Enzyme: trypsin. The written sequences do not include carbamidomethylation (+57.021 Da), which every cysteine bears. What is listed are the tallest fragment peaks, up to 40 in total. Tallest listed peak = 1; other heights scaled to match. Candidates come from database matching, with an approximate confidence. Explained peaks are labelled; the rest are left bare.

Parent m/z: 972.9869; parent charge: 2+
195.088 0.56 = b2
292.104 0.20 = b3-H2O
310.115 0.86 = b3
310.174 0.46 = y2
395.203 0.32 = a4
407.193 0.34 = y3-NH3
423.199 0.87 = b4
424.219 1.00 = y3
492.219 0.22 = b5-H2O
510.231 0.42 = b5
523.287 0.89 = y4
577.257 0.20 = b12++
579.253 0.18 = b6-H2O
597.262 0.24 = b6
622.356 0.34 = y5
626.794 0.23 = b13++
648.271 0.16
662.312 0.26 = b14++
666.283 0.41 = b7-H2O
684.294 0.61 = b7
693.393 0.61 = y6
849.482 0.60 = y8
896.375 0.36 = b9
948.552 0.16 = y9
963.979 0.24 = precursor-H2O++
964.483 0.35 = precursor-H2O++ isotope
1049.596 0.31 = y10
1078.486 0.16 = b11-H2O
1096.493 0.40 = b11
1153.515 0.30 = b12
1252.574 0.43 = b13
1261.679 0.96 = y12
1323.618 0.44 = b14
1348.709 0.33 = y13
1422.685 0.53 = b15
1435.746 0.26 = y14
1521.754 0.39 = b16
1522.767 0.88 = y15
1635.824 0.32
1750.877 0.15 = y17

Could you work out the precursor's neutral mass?
A neutral mass of 1943.959 Da follows from (m/z − 1.00728) × 2.

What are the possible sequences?
1. HGDISSSPDTVGVAVVNYK (very strong)

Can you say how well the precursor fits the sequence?
The error is +0.2 ppm, given a calculated m/z of 972.9867.

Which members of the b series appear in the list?
b2, b3, b4, b5, b6, b7, b9, b11, b12, b13, b14, b15 and b16.

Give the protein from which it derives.
Aliphatic amidase (amiE, O25067, Helicobacter pylori), residues 3 to 21.